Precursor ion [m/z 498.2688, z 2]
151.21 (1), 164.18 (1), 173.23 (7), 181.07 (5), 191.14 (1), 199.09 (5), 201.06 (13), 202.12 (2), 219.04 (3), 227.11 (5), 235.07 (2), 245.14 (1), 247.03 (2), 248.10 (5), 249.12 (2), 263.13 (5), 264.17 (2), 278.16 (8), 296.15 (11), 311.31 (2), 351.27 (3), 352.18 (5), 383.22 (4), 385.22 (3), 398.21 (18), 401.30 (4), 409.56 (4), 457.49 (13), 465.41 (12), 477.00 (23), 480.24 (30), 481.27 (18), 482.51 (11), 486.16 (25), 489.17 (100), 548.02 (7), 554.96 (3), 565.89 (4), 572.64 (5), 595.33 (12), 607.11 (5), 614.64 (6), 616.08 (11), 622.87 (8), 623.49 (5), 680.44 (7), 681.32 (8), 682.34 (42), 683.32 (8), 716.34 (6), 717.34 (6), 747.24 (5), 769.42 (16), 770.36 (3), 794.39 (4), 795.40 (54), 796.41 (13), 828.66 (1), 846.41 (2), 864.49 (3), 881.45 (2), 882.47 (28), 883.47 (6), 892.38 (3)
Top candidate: ISLSNESNK(+4.03)
Probability: 99%
Other possibilities: none in contention
Theoretical neutral mass: 994.5233 Da; Cleavages seen: 7 of 8; Taxon: Homo sapiens
Ion assignments: y(1) (151.21); y(3) (352.18); y(4) (481.27); y(5) (595.33); y(6) (682.34); y(7) (795.40); y(7)^2 (398.21); y(8) (882.47); b(2) (201.06); b(4) (401.30); y(2)-NH3 (248.10); y(8)-H2O (864.49); b(3)-H2O (296.15); b(4)-H2O (383.22); a(2) (173.23); precursor-H2O^2 (489.17); y(6) isotope (683.32); y(7) isotope (796.41); y(8) isotope (883.47)

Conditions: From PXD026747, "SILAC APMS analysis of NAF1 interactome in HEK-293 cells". The sample under study is from Homo sapiens. Conditions of this sample: strain: Flp-In T-REx 293; material: cells; time: 3 h induction. Proteolysis: trypsin. The mass spectrometer was LTQ Orbitrap Elite. Fragment masses are of low resolution, good to about 0.5 m/z.